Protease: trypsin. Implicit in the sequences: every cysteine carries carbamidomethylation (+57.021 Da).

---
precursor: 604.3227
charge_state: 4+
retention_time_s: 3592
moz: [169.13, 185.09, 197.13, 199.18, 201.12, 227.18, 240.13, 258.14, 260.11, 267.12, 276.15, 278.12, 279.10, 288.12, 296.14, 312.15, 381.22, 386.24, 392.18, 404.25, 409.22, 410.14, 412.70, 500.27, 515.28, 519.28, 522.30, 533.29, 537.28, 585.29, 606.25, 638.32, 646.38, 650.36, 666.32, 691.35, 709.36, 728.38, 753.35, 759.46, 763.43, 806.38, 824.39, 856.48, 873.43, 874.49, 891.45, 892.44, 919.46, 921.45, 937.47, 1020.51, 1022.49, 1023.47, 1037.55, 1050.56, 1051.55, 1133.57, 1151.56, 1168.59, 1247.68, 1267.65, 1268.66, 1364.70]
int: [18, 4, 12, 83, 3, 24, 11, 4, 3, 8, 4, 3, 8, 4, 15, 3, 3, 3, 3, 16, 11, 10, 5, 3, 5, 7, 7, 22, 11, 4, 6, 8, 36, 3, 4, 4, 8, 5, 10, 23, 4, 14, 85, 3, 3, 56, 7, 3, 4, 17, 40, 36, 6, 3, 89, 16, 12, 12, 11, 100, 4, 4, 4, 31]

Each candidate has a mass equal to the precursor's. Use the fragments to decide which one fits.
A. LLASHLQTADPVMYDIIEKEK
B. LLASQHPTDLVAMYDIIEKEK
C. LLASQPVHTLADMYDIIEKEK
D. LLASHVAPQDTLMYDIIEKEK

Candidate A. Ion matches (b and y): 15 for A, 11 for B, 10 for C and 12 for D.

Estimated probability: 0.99
Peaks accounted for:
y9: 1168.59
y8: 1037.55
a2: 199.18
y7: 874.49
y5: 646.38
y8-17: 1020.51
y11: 1364.70
b2: 227.18
y6: 759.46
y4: 533.29
b10: 1050.56
y3: 404.25
ASH internal: 296.14
PV internal: 197.13
y9-17: 1151.56
LASH internal: 409.22
MYD internal: 410.14
YD internal: 279.10
y8(2+): 519.28
b5: 522.30
PVMYD internal: 606.25
y4-18: 515.28
TAD internal: 288.12
y2-18: 258.14
b7: 763.43
y10 isotope: 1268.66
y2: 276.15
y10: 1267.65
YDI internal: 392.18
DPV internal: 312.15
y3-18: 386.24
ASH-18 internal: 278.12
y7-18: 856.48